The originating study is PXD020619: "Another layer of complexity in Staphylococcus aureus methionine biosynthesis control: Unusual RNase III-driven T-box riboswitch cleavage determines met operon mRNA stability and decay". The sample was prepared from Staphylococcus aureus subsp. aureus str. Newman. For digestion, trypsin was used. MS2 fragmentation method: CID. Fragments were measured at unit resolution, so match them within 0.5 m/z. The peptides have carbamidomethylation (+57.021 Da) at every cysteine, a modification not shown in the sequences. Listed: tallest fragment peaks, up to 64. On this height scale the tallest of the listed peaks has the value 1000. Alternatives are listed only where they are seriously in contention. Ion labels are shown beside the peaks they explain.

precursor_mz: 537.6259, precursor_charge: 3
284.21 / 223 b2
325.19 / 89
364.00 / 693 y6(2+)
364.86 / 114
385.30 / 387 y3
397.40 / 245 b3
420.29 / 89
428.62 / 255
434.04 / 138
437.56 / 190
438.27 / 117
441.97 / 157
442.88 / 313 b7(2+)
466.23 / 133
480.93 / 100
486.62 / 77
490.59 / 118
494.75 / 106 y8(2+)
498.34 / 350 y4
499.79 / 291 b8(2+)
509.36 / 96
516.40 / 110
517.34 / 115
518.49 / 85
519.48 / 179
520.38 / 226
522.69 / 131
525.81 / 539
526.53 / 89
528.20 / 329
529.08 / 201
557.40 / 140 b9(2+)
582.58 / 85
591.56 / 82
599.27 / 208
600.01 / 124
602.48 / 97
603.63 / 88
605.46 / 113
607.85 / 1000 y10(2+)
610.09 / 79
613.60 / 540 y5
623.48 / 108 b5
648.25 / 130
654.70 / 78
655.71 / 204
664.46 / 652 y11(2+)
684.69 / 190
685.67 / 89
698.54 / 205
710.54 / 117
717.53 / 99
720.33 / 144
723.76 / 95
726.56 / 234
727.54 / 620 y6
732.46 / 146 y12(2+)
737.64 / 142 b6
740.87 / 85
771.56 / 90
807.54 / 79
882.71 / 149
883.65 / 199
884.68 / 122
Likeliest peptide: FK[+8.0142]IPENFNDLSLR[+10.0083]
Confidence: 99%
PTMs: a heavy SILAC label on K2 and a heavy SILAC label on R13; Theoretical neutral mass: 1609.8583 Da; Explained intensity: 46%; Backbone bonds with an ion: 9 of 12; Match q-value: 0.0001; Protein: RNA pseudouridylate synthase (NWMN_1742, A0A0H3K905); Organism: Staphylococcus aureus; Order not shown by the fragments: P4-E5, S11-R13